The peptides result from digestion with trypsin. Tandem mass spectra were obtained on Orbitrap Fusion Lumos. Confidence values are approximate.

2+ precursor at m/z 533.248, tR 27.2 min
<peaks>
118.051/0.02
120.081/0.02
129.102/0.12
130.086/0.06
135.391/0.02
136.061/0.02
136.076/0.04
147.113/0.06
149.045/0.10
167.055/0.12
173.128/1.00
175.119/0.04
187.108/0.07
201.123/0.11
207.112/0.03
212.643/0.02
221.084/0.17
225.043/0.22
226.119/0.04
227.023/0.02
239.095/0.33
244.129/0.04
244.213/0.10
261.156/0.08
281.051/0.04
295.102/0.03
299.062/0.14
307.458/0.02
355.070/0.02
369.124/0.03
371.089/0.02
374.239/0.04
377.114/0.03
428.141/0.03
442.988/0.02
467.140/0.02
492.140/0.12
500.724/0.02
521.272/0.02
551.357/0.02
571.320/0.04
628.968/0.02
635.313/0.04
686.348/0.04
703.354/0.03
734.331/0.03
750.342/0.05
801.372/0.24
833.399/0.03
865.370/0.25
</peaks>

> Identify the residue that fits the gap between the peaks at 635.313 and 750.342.
The residue mass of aspartate (D) is 115.027, which matches the gap of 115.029.

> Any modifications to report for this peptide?
The answer is yes: oxidation on M6.

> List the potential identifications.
{"SIDDNM(ox)INK": 0.99}

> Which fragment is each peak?
m/z 147.113: y1
m/z 261.156: y2
m/z 374.239: y3
m/z 521.272: y4
m/z 635.313: y5
m/z 750.342: y6
m/z 865.370: y7
m/z 201.123: b2
m/z 129.102: y1-H2O
m/z 130.086: y1-NH3
m/z 244.129: y2-NH3
m/z 571.320: y5-CH4SO
m/z 686.348: y6-CH4SO
m/z 801.372: y7-CH4SO
m/z 173.128: a2
m/z 377.114: int DNM(ox)
m/z 492.140: int DDNM(ox)